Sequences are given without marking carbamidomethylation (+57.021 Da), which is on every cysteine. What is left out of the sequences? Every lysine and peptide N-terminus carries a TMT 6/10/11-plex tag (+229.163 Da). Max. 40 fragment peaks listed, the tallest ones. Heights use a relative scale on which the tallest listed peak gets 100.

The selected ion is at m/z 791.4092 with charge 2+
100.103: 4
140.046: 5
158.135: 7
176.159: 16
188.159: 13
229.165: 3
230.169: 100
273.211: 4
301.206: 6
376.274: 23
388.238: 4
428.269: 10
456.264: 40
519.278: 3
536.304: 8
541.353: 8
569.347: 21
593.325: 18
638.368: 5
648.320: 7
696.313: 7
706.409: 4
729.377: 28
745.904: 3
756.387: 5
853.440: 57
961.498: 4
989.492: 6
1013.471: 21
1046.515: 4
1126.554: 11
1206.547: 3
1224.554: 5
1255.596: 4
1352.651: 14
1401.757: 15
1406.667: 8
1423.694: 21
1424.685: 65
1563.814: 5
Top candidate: PELCPYGCK
Estimated probability: 99%
Elemental formula: C64[13C]8H114N14[15N]2O19S2 | Calculated mass: 1580.8097 Da | Precursor error: -3.7 ppm | Matched intensity: 63% | Cleavages seen: 8 of 8 | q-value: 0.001 | Organism: Nematostella vectensis | Precursor neutral mass: 1580.804 Da | Order not shown by the fragments: none
Annotated peaks:
* 230.169 = tag ion
* 376.274 = y1
* 428.269 = a2
* 456.264 = b2
* 519.278 = y2-NH3
* 536.304 = y2
* 541.353 = a3
* 569.347 = b3
* 593.325 = y3
* 729.377 = b4
* 756.387 = y4
* 853.440 = y5
* 961.498 = a6
* 989.492 = b6
* 1013.471 = y6
* 1046.515 = b7
* 1126.554 = y7
* 1206.547 = b8
* 1255.596 = y8

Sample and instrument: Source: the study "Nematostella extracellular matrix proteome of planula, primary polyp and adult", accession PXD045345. The sample comes from Nematostella vectensis. Recorded for this sample: material: decellularized mesoglea (extracellular matrix). For digestion, trypsin was used. Data were collected on Q Exactive.